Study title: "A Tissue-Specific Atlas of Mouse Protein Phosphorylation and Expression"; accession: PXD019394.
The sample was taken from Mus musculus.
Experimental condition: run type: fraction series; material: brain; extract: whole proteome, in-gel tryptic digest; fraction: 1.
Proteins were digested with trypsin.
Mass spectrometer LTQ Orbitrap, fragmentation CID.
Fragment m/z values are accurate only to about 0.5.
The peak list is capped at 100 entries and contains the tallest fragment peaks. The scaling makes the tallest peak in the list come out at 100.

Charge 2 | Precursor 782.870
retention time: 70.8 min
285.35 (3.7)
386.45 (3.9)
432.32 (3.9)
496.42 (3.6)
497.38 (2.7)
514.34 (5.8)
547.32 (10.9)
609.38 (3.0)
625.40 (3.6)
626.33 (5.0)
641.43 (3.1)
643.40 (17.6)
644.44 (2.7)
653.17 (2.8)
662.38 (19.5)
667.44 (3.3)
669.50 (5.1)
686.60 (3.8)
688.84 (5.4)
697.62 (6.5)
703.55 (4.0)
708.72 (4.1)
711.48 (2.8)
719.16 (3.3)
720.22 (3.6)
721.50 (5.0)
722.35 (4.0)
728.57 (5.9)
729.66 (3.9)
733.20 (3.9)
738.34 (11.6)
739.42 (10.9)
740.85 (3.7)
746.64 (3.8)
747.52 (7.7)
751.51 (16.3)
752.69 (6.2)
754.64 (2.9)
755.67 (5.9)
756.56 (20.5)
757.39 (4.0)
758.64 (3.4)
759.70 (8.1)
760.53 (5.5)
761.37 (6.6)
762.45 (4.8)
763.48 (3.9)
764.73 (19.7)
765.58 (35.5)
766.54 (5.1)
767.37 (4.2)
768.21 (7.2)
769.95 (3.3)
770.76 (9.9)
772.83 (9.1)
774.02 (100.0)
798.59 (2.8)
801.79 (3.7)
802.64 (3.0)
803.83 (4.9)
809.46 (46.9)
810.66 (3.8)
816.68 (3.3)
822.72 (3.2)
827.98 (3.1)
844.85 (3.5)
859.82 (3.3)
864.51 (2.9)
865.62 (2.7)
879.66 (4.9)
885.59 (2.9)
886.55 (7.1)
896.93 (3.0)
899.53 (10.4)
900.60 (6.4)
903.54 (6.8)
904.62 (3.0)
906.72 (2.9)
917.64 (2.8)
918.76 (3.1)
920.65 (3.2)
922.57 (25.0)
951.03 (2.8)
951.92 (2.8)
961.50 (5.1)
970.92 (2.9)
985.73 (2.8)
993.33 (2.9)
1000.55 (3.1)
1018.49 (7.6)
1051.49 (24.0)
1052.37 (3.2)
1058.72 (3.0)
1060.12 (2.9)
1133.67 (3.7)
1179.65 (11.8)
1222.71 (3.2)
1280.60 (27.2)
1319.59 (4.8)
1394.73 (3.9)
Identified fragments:
  432.32 y3 +WAR
  547.32 y4 +D
  662.38 y5 +D
  809.46 y6 +F
  922.57 y7 +I
  1051.49 y8 +E
  1179.65 y9 +Q
  1280.60 y10 +T
  1394.73 y11 +N
  285.35 b2 +(+57.02)-LN
  514.34 b4 +TQ
  643.40 b5 +E
  756.56 b6 +I
  903.54 b7 +F
  1018.49 b8 +D
  1133.67 b9 +D
  1319.59 b10 +W
  496.42 b4-H2O
  625.40 b5-H2O
  626.33 b5-NH3
  738.34 b6-H2O
  885.59 b7-H2O
  886.55 b7-NH3
  1000.55 b8-H2O
  774.02 precursor-H2O 2+
  757.39 b6 iso1
  810.66 y6 iso1
  904.62 b7 iso1
  1052.37 y8 iso1
Peptide: (+57.02)-LNTQEIFDDWAR
Assignment confidence: 85%
PTMs: carbamidomethylation on the N-terminus
Chemical formula: C69H101N19O23
Matched intensity: 52%
Bonds covered: 10 of 11
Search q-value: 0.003
Order not fixed by the main ion series: A11-R12